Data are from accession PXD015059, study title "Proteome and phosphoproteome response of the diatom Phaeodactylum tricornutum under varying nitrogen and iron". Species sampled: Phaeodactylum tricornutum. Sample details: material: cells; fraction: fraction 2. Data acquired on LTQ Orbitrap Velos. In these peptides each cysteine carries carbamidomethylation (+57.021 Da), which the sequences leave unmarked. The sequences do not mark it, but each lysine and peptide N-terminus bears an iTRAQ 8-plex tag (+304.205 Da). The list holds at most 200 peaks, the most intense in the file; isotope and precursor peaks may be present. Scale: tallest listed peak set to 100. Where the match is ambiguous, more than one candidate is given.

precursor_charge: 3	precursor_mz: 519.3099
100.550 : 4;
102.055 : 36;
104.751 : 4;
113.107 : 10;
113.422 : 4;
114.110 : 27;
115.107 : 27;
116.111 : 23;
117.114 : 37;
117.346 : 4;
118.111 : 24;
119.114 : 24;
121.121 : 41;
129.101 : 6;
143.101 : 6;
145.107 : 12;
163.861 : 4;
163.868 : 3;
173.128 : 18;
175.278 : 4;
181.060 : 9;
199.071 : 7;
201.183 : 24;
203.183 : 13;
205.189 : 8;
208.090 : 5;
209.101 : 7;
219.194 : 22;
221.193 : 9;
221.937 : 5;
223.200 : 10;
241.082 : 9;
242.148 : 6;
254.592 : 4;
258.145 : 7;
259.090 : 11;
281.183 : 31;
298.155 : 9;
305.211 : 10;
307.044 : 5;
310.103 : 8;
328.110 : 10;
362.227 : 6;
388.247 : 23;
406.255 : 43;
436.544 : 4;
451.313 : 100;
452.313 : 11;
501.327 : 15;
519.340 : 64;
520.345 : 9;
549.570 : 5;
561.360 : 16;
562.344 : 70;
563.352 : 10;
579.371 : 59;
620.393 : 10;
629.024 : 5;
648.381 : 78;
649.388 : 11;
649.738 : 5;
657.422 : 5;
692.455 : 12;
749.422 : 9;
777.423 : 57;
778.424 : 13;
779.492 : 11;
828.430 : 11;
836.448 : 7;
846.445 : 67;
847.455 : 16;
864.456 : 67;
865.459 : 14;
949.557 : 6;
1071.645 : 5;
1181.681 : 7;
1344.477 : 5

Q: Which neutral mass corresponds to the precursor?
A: Using (m/z − 1.00728) × 3, the mass is 1554.908 Da.

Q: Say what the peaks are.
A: 451.313 y(1)+, 579.371 y(2)+, 692.455 y(3)+, 779.492 y(4)+, 406.255 b(1)+, 648.381 b(3)+, 777.423 b(4)+, 864.456 b(5)+, 561.360 y(2)-H2O+, 562.344 y(2)-NH3+, 501.327 b(2)-H2O+, 846.445 b(5)-H2O+, 620.393 a(3)+, 749.422 a(4)+, 836.448 a(5)+, 241.082 internal EE-H2O, 242.148 internal LQ, 259.090 internal EE, 102.055 immonium E, 305.211 tag ion, 113.107 tag reporter, 114.110 tag reporter, 115.107 tag reporter, 116.111 tag reporter, 117.114 tag reporter, 118.111 tag reporter, 119.114 tag reporter, 121.121 tag reporter, 452.313 y(1)+ isotope, 563.352 y(2)-NH3+ isotope, 649.388 b(3)+ isotope, 778.424 b(4)+ isotope, 847.455 b(5)-H2O+ isotope, 865.459 b(5)+ isotope

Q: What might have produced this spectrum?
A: TLEESLQK
ID confidence: very strong
Next best: nothing close

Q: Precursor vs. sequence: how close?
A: The computed m/z is 519.3099; the error is therefore 0.0 ppm.

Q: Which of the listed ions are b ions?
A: b1, b3, b4 and b5.

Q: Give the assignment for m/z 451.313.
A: At m/z 451.313: y(1)+, corresponding to the last residue (K), charge 1+.

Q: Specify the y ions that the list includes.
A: y1, y2, y3 and y4.